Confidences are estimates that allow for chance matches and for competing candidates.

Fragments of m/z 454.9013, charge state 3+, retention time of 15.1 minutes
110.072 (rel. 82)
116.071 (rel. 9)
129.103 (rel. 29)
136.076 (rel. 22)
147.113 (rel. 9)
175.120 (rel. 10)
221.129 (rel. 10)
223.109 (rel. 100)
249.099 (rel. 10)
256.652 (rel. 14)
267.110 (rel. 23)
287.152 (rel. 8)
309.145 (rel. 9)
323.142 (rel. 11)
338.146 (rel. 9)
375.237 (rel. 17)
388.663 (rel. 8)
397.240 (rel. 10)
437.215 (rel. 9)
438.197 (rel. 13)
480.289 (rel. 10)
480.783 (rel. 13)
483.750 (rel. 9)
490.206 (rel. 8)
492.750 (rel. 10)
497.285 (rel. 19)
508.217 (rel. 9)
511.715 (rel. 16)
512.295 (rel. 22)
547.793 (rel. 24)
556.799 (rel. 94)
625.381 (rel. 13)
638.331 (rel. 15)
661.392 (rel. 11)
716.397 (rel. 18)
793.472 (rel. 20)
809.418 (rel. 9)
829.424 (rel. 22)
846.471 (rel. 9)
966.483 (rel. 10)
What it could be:
#1 SYFRPEEIGHK (confidence 0.90)
Calculated mass: 1361.6728 Da
Cleavages seen: 4 of 10
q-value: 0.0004
Protein match: Thiamine-monophosphate kinase (thiL, Q72FQ6)
Observed mass: 1361.682 Da
Residues whose order the peaks leave open: F3-R4, P5-H10
Annotated peaks:
- y1, 147.113
- y7, 809.418
- y9^2, 556.799
- y10^2, 638.331
- y1-H2O, 129.103
- y9-H2O^2, 547.793
- a2, 223.109
- int EIGH, 437.215
- imm(H), 110.072
- imm(Y), 136.076
Looks chimeric with: HEGPSHMVM[Oxidation]PAIHLSR/4 at m/z 454.48, with y1 175.120, b2 267.110, y3 375.237, b5 508.217, y4 512.295, y5 625.381, y7 793.472

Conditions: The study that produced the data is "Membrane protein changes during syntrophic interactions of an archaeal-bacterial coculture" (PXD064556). The study covers Nitratidesulfovibrio vulgaris str. Hildenborough and Methanococcus maripaludis S2. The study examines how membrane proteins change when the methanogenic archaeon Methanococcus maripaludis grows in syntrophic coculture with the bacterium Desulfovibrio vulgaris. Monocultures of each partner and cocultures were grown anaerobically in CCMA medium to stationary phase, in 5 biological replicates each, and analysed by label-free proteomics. Sample conditions: material: whole cells; medium: CCMA medium, anaerobic, 37 °C; time: stationary phase. The digesting enzyme was trypsin. Spectra from Orbitrap Exploris 480, fragmentation method HCD.